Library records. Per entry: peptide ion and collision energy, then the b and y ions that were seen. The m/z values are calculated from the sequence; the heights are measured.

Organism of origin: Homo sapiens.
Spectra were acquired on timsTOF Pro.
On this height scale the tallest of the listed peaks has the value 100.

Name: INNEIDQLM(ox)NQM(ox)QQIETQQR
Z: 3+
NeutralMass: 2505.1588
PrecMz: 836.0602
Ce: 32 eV
msms:
- [431.236, 68, "y3"]
- [471.220, 56, "b4"]
- [532.284, 100, "y4"]
- [584.304, 47, "b5"]
- [653.314, 78, "y10(2+)"]
- [661.326, 44, "y5"]
- [774.410, 64, "y6"]
- [783.854, 71, "y12(2+)"]
- [827.389, 60, "b7"]
- [902.469, 37, "y7"]
- [904.425, 73, "y14(2+)"]
- [940.473, 28, "b8"]
- [1030.528, 11, "y8"]
- [1083.002, 56, "y17(2+)"]

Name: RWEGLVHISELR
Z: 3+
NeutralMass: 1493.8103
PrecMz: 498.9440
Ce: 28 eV
msms:
- [288.203, 23, "y2"]
- [343.188, 4, "b2"]
- [377.714, 31, "y6(2+)"]
- [417.246, 22, "y3"]
- [427.248, 18, "y7(2+)"]
- [439.735, 19, "b7(2+)"]
- [472.230, 32, "b3"]
- [504.278, 71, "y4"]
- [512.301, 27, "y9(2+)"]
- [529.252, 32, "b4"]
- [539.793, 21, "b9(2+)"]
- [604.315, 20, "b10(2+)"]
- [617.362, 77, "y5"]
- [642.336, 100, "b5"]
- [741.404, 39, "b6"]
- [754.421, 46, "y6"]
- [853.489, 12, "y7"]
- [878.463, 19, "b7"]
- [966.573, 7, "y8"]
- [1152.637, 8, "y10"]

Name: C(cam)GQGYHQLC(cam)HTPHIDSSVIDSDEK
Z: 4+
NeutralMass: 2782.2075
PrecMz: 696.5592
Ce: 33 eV
msms:
- [276.155, 40, "y2"]
- [346.118, 46, "b3"]
- [416.164, 80, "b7(2+)"]
- [478.214, 100, "y4"]
- [593.241, 48, "y5"]
- [621.251, 37, "b10(2+)"]
- [671.774, 24, "b11(2+)"]
- [672.818, 76, "y12(2+)"]
- [703.262, 44, "b6"]
- [706.325, 51, "y6"]
- [721.344, 57, "y13(2+)"]
- [771.868, 64, "y14(2+)"]
- [788.830, 21, "b13(2+)"]
- [805.394, 55, "y7"]
- [831.320, 31, "b7"]
- [840.397, 60, "y15(2+)"]
- [892.426, 34, "y8"]
- [920.413, 56, "y16(2+)"]
- [944.404, 29, "b8"]
- [946.402, 66, "b16(2+)"]
- [976.955, 54, "y17(2+)"]
- [979.458, 37, "y9"]
- [989.918, 35, "b17(2+)"]
- [1039.452, 8, "b18(2+)"]
- [1040.984, 42, "y18(2+)"]
- [1094.485, 44, "y10"]
- [1153.507, 69, "b20(2+)"]
- [1207.569, 19, "y11"]

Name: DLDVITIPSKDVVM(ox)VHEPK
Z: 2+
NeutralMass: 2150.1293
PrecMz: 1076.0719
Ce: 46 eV
msms:
- [344.145, 57, "b3"]
- [373.208, 54, "y3"]
- [443.214, 100, "b4"]
- [510.267, 38, "y4"]
- [556.298, 72, "b5"]
- [657.345, 51, "b6"]
- [770.429, 53, "b7"]
- [954.508, 67, "y8"]
- [954.514, 53, "b9"]
- [1197.630, 29, "y10"]
- [1197.636, 38, "b11"]
- [1381.714, 58, "y12"]
- [1494.798, 23, "y13"]

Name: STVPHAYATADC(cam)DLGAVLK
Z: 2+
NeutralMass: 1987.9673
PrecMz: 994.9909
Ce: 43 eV
msms:
- [260.197, 79, "y2"]
- [359.265, 47, "y3"]
- [487.324, 45, "y5"]
- [522.267, 70, "b5"]
- [593.304, 100, "b6"]
- [600.408, 47, "y6"]
- [756.367, 25, "b7"]
- [827.405, 67, "b8"]
- [875.466, 85, "y8"]
- [928.452, 65, "b9"]
- [990.492, 35, "y9"]
- [1061.530, 27, "y10"]
- [1162.577, 12, "y11"]
- [1233.614, 42, "y12"]
- [1396.678, 11, "y13"]
- [1467.715, 13, "y14"]

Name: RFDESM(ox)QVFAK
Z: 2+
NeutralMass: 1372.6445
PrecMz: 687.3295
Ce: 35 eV
msms:
- [218.150, 70, "y2"]
- [365.218, 36, "y3"]
- [419.204, 100, "b3"]
- [548.246, 78, "b4"]
- [635.278, 76, "b5"]
- [739.381, 72, "y6"]
- [782.314, 37, "b6"]
- [910.372, 93, "b7"]
- [955.455, 28, "y8"]
- [1009.441, 43, "b8"]
- [1156.509, 38, "b9"]

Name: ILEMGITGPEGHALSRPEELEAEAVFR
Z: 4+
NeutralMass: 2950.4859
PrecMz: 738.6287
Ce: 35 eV
msms:
- [227.175, 90, "b2"]
- [311.171, 71, "y5(2+)"]
- [322.187, 36, "y2"]
- [356.218, 66, "b3"]
- [421.256, 32, "y3"]
- [487.258, 50, "b4"]
- [492.293, 89, "y4"]
- [544.280, 51, "b5"]
- [621.336, 63, "y5"]
- [645.322, 46, "y11(2+)"]
- [657.364, 58, "b6"]
- [692.373, 39, "y6"]
- [710.369, 17, "b14(2+)"]
- [723.373, 52, "y12(2+)"]
- [766.889, 61, "y13(2+)"]
- [815.433, 47, "b8"]
- [821.415, 18, "y7"]
- [823.431, 73, "y14(2+)"]
- [858.949, 92, "y15(2+)"]
- [927.479, 70, "y16(2+)"]
- [934.499, 27, "y8"]
- [955.990, 100, "y17(2+)"]
- [1020.511, 10, "y18(2+)"]
- [1041.529, 10, "b10"]
- [1063.542, 46, "y9"]
- [1069.037, 72, "y19(2+)"]
- [1097.548, 43, "y20(2+)"]
- [1098.550, 65, "b11"]
- [1148.072, 86, "y21(2+)"]
- [1204.614, 46, "y22(2+)"]
- [1233.125, 65, "y23(2+)"]
- [1289.637, 69, "y11"]
- [1298.645, 19, "y24(2+)"]
- [1306.646, 44, "b13"]